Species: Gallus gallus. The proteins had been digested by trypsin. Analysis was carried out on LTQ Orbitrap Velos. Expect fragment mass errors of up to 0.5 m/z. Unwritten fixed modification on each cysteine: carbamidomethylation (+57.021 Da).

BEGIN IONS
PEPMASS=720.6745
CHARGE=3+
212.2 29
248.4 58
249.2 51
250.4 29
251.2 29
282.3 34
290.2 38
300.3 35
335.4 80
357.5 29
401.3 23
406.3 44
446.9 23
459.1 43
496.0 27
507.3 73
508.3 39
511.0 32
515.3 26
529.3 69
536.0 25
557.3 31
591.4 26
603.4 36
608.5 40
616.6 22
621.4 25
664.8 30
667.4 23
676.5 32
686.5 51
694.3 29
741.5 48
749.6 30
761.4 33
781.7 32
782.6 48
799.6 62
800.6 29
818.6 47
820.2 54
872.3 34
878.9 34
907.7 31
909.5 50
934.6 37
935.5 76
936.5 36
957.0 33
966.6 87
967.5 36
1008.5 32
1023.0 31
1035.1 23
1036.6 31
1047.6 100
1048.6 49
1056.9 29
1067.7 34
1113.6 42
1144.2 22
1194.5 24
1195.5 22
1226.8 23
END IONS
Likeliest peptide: (ac)-MEPHGPGSVLFGCELTASTK, probability 90%
Modifications: acetylation on the N-terminus | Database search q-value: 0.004 | Organism: Gallus gallus | Precursor neutral mass: 2159.002 Da
Fragment ions: {"248.4": "y2", "335.4": "y3", "406.3": "y4", "507.3": "y5", "515.3": "b10-H2O++", "557.3": "y10++", "749.6": "y7", "909.5": "y8", "934.6": "b9", "957.0": "b18++", "966.6": "y9", "967.5": "y9 isotope", "1047.6": "b10", "1048.6": "b10 isotope", "1113.6": "y10", "1194.5": "b11", "1195.5": "b11 isotope", "1226.8": "y11"}